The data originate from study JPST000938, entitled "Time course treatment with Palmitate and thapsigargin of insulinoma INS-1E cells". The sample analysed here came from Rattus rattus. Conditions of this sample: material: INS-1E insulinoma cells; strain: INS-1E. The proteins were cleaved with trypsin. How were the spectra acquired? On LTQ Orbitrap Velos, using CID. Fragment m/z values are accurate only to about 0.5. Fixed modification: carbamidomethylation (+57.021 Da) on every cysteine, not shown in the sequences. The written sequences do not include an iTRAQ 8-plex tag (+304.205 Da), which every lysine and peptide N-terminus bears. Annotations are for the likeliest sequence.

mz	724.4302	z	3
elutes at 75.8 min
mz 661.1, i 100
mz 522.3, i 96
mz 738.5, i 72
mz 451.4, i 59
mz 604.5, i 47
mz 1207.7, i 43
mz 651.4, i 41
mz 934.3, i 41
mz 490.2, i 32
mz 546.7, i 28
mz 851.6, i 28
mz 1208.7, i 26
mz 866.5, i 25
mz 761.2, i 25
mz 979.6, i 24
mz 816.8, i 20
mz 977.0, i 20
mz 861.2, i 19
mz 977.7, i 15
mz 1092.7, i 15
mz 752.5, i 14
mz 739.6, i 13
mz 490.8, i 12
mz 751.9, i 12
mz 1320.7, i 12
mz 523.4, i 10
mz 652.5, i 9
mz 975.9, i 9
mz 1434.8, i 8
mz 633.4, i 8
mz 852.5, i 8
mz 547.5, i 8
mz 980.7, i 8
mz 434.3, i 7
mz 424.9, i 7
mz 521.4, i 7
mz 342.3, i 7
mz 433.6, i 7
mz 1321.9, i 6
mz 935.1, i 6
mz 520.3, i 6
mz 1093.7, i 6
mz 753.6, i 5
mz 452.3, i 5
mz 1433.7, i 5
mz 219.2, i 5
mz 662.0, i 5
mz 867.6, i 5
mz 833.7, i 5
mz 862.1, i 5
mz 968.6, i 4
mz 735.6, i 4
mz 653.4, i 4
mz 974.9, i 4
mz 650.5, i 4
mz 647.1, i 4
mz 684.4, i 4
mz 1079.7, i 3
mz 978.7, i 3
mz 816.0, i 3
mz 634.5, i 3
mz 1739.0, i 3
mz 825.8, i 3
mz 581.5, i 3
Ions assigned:
661.1 → b9++
522.3 → y2
738.5 → y4
451.4 → y1
604.5 → b8++
1207.7 → b8
651.4 → y3
546.7 → b7++
851.6 → y5
1208.7 → b8 isotope
866.5 → b5
761.2 → b11++
979.6 → b6
816.8 → b12-H2O++
861.2 → b13++
1092.7 → b7
739.6 → y4 isotope
1320.7 → b9
523.4 → y2 isotope
633.4 → y3-H2O
852.5 → y5 isotope
980.7 → b6 isotope
434.3 → b1
1321.9 → b9 isotope
1093.7 → b7 isotope
452.3 → y1 isotope
867.6 → b5 isotope
1079.7 → y7
581.5 → b2
Top hit: EFATLIIDILSEAK (0.99)
Elemental formula: C86[13C]14H167N21[15N]2O29; Calculated monoisotopic mass: 2170.2710 Da; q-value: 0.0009; Precursor neutral mass: 2170.269 Da; Order taken from the database: A3-L5